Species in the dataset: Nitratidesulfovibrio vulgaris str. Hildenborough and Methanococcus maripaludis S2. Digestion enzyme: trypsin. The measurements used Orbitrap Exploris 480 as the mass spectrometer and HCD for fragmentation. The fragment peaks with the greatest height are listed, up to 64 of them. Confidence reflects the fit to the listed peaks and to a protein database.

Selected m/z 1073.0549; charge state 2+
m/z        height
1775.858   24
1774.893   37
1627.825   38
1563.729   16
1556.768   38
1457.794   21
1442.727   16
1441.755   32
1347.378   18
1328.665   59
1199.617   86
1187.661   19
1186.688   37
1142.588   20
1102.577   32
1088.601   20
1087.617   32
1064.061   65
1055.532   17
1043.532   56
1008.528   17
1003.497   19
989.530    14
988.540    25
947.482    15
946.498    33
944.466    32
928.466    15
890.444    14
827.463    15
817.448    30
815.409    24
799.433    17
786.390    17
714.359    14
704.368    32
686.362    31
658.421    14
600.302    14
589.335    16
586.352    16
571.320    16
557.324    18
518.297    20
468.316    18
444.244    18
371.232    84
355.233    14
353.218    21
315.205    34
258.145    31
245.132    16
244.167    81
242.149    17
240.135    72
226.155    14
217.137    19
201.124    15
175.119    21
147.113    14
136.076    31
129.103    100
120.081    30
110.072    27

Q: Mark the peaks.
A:
- 147.11: y_1 +K
- 244.17: y_2 +P
- 315.21: y_3 +A
- 444.24: y_4 +E
- 557.32: y_5 +L
- 686.36: y_6 +E
- 815.41: y_7 +E
- 944.47: y_8 +E
- 1043.53: y_9 +V
- 1142.59: y_10 +V
- 1199.62: y_11 +G
- 600.30: y_11++
- 1328.67: y_12 +E
- 1441.76: y_13 +L
- 1556.77: y_14 +D
- 1627.83: y_15 +A
- 1774.89: y_16 +F
- 1008.53: y_18++ +KI
- 258.15: b_2 +EK
- 371.23: b_3 +I
- 518.30: b_4 +F
- 589.34: b_5 +A
- 704.37: b_6 +D
- 817.45: b_7 +L
- 946.50: b_8 +E
- 1003.50: b_9 +G
- 1102.58: b_10 +V
- 129.10: y_1-H2O
- 226.16: y_2-H2O
- 240.14: b_2-H2O
- 353.22: b_3-H2O
- 571.32: b_5-H2O
- 799.43: b_7-H2O
- 928.47: b_8-H2O
- 1442.73: b_13-NH3
- 786.39: b_14-NH3++
- 1064.06: precursor-H2O++
- 120.08: Imm-F

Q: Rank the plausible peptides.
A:
1) EKIFADLEGVVEEELEAPK [confident]

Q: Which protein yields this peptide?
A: DNA repair and recombination protein RadA (radA, P0CW59, Methanococcus maripaludis), residues 126 to 144.

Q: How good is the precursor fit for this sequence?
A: Calc. m/z 1073.0517, error +3.0 ppm.